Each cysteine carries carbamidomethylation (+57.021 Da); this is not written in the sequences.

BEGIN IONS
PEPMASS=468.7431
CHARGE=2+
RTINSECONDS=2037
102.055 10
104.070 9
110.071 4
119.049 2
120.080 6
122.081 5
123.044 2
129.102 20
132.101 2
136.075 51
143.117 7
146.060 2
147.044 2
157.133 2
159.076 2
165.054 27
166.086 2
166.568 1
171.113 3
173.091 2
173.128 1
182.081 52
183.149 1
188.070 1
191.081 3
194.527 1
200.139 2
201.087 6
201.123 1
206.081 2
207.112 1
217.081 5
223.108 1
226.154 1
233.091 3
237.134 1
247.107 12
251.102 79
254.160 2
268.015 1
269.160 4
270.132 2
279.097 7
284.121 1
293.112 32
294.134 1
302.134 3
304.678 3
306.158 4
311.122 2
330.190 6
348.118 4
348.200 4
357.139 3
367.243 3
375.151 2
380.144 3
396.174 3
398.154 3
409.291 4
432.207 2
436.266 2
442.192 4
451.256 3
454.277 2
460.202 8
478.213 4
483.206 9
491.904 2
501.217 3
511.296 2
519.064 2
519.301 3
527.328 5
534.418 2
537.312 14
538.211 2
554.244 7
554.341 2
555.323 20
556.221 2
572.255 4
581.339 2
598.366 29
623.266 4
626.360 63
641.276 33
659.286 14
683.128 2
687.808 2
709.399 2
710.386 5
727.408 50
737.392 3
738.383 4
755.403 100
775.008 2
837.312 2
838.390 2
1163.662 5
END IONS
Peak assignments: [(102.055, "imm E"), (136.075, "imm Y"), (173.091, "int(TA)"), (173.128, "int(IS-CO)"), (182.081, "y1"), (201.087, "int(AE)"), (201.123, "int(IS)"), (237.134, "b2-NH3"), (254.160, "b2"), (269.160, "b5-H2O++"), (284.121, "int(TAE-H2O)"), (293.112, "y2-H2O"), (302.134, "int(TAE)"), (304.678, "b6-H2O++"), (311.122, "y2"), (367.243, "b3"), (436.266, "b4-H2O"), (454.277, "b4"), (483.206, "y4"), (527.328, "a5"), (537.312, "b5-H2O"), (555.323, "b5"), (598.366, "a6"), (626.360, "b6"), (727.408, "a7"), (737.392, "b7-H2O"), (755.403, "b7")]
Candidate sequences:
#1 RPISTAEY (confident, 99%)
Modified residues: none | Elemental formula: C41H65N11O14 | Precursor mass error: +0.4 ppm | Backbone bonds with an ion: 6 of 7 | Precursor neutral mass: 935.472 Da | Residues the ladder does not order: R1-P2

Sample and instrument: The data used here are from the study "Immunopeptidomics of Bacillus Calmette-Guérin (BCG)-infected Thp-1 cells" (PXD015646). Sample conditions: organism: Homo sapiens infected with Mycobacterium bovis BCG; strain: THP-1; material: macrophage-like cells (PMA-differentiated); treatment: infection with BCG-GFP; extract: HLA class I-bound peptides (W6/32 immunoprecipitation); fraction: pooled odd HPLC fractions. The samples were not digested with a protease. Tandem mass spectra were obtained on Orbitrap Fusion Lumos.